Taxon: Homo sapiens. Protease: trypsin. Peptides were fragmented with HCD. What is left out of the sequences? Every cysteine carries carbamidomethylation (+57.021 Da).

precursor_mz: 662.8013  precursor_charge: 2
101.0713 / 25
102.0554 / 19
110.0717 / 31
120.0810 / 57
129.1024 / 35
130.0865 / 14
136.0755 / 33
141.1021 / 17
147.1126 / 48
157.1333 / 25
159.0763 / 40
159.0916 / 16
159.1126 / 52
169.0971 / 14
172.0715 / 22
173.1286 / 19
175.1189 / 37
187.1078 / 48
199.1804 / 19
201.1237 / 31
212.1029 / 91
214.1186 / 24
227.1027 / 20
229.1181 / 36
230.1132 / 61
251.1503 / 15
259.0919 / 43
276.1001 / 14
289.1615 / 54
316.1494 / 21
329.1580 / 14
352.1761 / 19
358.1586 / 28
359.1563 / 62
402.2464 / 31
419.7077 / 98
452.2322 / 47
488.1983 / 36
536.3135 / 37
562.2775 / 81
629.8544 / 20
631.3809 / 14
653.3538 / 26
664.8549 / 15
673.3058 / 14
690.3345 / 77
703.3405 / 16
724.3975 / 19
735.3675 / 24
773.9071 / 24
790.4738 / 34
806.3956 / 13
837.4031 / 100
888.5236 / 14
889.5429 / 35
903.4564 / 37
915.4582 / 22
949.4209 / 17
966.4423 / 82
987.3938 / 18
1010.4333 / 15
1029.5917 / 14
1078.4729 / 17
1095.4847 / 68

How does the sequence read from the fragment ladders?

The 2+ precursor at m/z 662.8013 corresponds to a neutral mass of 1323.588 Da.

The y ions, taken from the C-terminus, build up from water plus a proton (19.018):
y1 175.1189: +156.1011 = R
y2 289.1615: +114.0426 = N
y3 402.2464: +113.0849 = L/I
y4 562.2775: +160.0311 = C(+57.02)
y5 690.3345: +128.0570 = Q
y6 837.4031: +147.0686 = F
y7 966.4423: +129.0392 = E
y8 1095.4847: +129.0424 = E
Between the last y ion and the whole peptide (MH+): 229.11 = a gap that could be Q + T

b ions, from the N-terminus, starting at a proton (1.007):
b2 230.1132: +229.1059 = a gap that could be Q + T
b3 359.1563: +129.0431 = E
b4 488.1983: +129.0420 = E

Reading, N- to C-terminus: <229.1059>EEFQCLNR (unresolved stretches are given as masses). L stands for leucine or isoleucine, which have the same mass.

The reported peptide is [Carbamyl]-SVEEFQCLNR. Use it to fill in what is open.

[Carbamyl]-SV accounts for the 229.1059 gap (calc. 229.106).
Total: 1323.588 Da calculated, 1323.588 Da from the precursor.

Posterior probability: 0.99
Assignments: [(175.1189, "y1"), (289.1615, "y2"), (402.2464, "y3"), (562.2775, "y4"), (690.3345, "y5"), (837.4031, "y6"), (966.4423, "y7"), (1095.4847, "y8"), (230.1132, "b2"), (359.1563, "b3"), (488.1983, "b4"), (673.3058, "y5-NH3"), (949.4209, "y7-NH3"), (212.1029, "b2-H2O"), (201.1237, "int(VE-CO)"), (229.1181, "int(VE)"), (259.0919, "int(EE)"), (358.1586, "int(VEE)"), (101.0713, "Imm-Q"), (102.0554, "Imm-E"), (120.0810, "Imm-F")]